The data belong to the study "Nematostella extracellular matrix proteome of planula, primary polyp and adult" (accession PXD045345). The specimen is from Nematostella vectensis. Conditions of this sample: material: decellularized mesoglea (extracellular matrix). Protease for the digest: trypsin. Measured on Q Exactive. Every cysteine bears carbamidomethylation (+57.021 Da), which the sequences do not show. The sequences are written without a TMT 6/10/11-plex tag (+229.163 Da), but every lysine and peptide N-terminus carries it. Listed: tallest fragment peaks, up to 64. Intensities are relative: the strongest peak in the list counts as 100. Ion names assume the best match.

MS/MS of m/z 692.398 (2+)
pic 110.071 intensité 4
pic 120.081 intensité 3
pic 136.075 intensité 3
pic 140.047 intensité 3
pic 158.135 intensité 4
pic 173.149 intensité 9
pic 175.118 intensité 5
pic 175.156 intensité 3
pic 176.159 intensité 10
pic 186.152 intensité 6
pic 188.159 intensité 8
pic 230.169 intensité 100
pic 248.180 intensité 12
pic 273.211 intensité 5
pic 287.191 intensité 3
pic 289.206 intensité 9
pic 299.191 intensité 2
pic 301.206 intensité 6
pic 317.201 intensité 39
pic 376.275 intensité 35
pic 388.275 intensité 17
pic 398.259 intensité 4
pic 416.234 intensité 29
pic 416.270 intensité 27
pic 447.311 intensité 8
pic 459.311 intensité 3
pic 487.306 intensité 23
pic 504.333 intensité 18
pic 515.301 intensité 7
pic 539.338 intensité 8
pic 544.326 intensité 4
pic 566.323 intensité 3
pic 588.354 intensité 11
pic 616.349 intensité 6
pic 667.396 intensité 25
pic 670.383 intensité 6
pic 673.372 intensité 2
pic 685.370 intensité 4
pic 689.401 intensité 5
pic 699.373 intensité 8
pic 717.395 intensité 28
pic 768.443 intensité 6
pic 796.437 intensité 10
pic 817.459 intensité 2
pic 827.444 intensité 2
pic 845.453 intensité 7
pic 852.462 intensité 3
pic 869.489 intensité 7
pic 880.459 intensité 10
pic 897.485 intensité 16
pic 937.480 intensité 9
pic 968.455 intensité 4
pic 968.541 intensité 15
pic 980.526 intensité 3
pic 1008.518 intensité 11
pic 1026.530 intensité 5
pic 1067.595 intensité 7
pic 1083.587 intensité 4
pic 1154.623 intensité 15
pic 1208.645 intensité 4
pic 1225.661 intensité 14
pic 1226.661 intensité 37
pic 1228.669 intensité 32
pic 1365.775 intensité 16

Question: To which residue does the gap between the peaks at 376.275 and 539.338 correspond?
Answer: Delta = 163.063; match: tyrosine (Y) (residue mass 163.063).

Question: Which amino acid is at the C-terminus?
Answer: Lysine, K.

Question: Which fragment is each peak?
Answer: 376.275 -> y1+ +K, 539.338 -> y2+ +Y, 667.396 -> y3+ +Q, 768.443 -> y4+ +T, 869.489 -> y5+ +T, 1083.587 -> y7+ +DV, 301.206 -> b1+ +A, 416.234 -> b2+ +D, 515.301 -> b3+ +V, 616.349 -> b4+ +T, 717.395 -> b5+ +T, 845.453 -> b6+ +Q, 1008.518 -> b7+ +Y, 852.462 -> y5-NH3+, 827.444 -> b6-H2O+, 273.211 -> a1+, 487.306 -> a3+, 588.354 -> a4+, 689.401 -> a5+, 817.459 -> a6+, 980.526 -> a7+, 136.075 -> imm(Y), 230.169 -> whole tag

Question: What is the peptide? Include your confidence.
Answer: ADVTTQYK - 0.99